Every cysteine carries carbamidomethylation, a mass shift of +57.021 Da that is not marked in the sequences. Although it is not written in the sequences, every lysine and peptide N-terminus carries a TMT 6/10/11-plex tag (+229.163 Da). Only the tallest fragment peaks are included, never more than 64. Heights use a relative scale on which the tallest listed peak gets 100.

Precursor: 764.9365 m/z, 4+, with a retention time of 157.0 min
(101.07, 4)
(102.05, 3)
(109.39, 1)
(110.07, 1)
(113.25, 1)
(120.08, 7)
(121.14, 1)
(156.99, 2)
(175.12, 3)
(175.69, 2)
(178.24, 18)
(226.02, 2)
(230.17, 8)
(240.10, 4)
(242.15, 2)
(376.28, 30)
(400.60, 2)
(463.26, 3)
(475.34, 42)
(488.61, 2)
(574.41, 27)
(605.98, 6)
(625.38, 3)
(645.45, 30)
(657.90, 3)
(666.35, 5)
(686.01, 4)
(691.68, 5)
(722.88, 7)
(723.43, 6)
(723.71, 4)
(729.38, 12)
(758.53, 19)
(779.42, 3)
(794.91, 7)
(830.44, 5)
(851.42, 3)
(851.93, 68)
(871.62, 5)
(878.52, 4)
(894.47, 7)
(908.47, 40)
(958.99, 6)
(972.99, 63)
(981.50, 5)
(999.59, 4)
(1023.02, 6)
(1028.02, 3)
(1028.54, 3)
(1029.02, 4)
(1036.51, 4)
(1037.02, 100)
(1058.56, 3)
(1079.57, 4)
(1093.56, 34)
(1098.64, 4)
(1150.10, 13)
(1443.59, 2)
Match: QIEETIDRETSGNLEQLLLAVVK
Confidence in the match: confident
Modified residues: only the fixed ones
Elemental formula: C128[13C]8H232N32[15N]2O44
Explained intensity: 77%
Cleavages seen: 14 of 22
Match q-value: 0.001
Protein match: Annexin (ANXA5, A0ABI7XV86)
Protein positions: 222-244
Taxon: Felis catus
Peaks accounted for: immonium Q 101.07, immonium E 102.05, intact tag 230.17, int. QL 242.15, y1 376.28, y2 475.34, y3 574.41, y4 645.45, b10(2+) 722.88, y5 758.53, b12(2+) 794.91, b5 830.44, b13(2+) 851.93, y6 871.62, b14(2+) 908.47, b15(2+) 972.99, b16-18(2+) 1028.02, b16(2+) 1037.02, b7 1058.56, b17(2+) 1093.56, b18(2+) 1150.10

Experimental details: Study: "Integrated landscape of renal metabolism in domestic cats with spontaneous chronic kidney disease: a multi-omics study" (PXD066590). The material is from Felis catus. Peptides were generated by digestion with trypsin. Measurements were performed with Orbitrap Fusion Lumos as the instrument.